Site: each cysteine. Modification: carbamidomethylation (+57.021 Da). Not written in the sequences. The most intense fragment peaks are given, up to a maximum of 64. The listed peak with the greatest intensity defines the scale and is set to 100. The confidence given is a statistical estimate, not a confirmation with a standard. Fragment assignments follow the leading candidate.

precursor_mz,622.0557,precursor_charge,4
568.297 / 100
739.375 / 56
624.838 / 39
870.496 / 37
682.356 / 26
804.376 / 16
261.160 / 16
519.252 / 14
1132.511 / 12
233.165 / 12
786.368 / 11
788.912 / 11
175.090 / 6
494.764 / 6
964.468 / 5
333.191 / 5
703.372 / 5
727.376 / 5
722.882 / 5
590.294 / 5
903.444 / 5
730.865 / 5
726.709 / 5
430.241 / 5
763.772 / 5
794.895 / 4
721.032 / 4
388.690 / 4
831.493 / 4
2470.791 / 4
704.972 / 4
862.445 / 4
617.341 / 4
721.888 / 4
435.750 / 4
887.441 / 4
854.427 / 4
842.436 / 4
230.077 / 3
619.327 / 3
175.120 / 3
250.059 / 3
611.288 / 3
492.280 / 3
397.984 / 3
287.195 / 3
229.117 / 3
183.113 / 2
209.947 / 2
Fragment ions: 175.120 [y1]; 333.191 [y3]; 519.252 [y5]; 590.294 [y6]; 703.372 [y7]; 430.241 [y8++]; 494.764 [y9++]; 568.297 [y10++]; 624.838 [y11++]; 682.356 [y12++]; 739.375 [y13++]; 842.436 [y8-NH3]; 730.865 [y13-NH3++]; 229.117 [internal DI]; 230.077 [internal ND]; 233.165 [internal FL-CO]; 261.160 [internal FL]
Suggested sequence: (+43.01)-AMGIMNSFLNDIFERIAGEASR
Probability: 0.99
Chemical formula: C106H169N31O34S2 | Error: +1.9 ppm | Matched intensity: 61% | Backbone bonds with an ion: 11 of 21 | Neutral mass: 2484.194 Da | Residues whose order the peaks leave open: A1-L9, G18-E19, A20-S21

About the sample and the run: The sample was obtained from Homo sapiens. The sample: strain: U2OS; treatment: untreated; time: 0 h; extract: His10-SUMO-2 conjugate purification (denaturing). The proteins were cleaved with trypsin. The experiment used HCD for fragmentation.